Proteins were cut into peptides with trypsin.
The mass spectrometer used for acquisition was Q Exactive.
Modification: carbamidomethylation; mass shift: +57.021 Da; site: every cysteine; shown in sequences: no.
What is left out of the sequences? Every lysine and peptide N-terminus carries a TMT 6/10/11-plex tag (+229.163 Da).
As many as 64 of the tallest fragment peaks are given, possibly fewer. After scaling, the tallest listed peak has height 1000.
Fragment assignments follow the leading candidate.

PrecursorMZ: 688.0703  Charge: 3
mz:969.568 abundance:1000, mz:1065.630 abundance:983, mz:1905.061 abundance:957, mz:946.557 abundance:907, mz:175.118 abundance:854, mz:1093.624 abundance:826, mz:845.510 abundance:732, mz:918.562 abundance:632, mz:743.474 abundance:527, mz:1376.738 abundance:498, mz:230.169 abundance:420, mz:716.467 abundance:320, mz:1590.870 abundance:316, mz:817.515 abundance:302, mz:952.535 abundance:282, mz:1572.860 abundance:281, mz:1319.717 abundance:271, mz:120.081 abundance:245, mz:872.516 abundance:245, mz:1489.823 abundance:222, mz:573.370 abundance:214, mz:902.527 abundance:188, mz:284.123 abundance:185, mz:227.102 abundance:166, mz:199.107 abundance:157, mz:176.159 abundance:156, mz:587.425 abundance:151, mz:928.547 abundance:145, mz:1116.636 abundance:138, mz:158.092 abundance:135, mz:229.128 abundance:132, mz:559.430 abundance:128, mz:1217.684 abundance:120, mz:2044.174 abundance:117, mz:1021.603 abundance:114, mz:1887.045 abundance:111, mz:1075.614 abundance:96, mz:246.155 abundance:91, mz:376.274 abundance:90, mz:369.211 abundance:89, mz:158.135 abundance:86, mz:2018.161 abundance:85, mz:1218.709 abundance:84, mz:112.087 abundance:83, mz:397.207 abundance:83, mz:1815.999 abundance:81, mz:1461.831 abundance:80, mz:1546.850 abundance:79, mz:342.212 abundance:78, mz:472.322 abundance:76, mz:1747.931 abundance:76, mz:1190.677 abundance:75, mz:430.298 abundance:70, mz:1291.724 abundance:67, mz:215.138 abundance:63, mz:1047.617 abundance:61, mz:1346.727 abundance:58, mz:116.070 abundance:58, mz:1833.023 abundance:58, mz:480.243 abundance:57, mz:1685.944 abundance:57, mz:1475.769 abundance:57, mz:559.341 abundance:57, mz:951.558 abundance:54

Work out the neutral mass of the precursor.
The neutral mass is 2061.189 Da, from (m/z − 1.00728) × 3.

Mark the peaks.
175.118 = y1 +R, 246.155 = y2 +A, 472.322 = y4 +LL, 573.370 = y5 +T, 743.474 = y7 +GI, 872.516 = y8 +E, 969.568 = y9 +P, 1116.636 = y10 +F, 1217.684 = y11 +T, 1346.727 = y12 +E, 1475.769 = y13 +E, 587.425 = b1 +K, 716.467 = b2 +E, 845.510 = b3 +E, 946.557 = b4 +T, 1093.624 = b5 +F, 1190.677 = b6 +P, 1319.717 = b7 +E, 1376.738 = b8 +G, 1489.823 = b9 +I, 1590.870 = b10 +T, 158.092 = y1-NH3, 229.128 = y2-NH3, 342.212 = y3-NH3, 951.558 = y9-H2O, 952.535 = y9-NH3, 928.547 = b4-H2O, 1075.614 = b5-H2O, 1572.860 = b10-H2O, 1685.944 = b11-H2O, 559.430 = a1, 817.515 = a3, 918.562 = a4, 1065.630 = a5, 1291.724 = a7, 1461.831 = a9, 199.107 = int PE-CO, 215.138 = int IT, 227.102 = int PE, 284.123 = int PEG, 397.207 = int PEGI, 112.087 = Imm-R-NH3, 120.081 = Imm-F, 230.169 = cleaved tag

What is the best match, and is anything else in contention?
KEETFPEGITLLAR
Chance of being right: 99%

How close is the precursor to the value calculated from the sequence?
The calculated m/z is 688.0698, so the error is +0.7 ppm.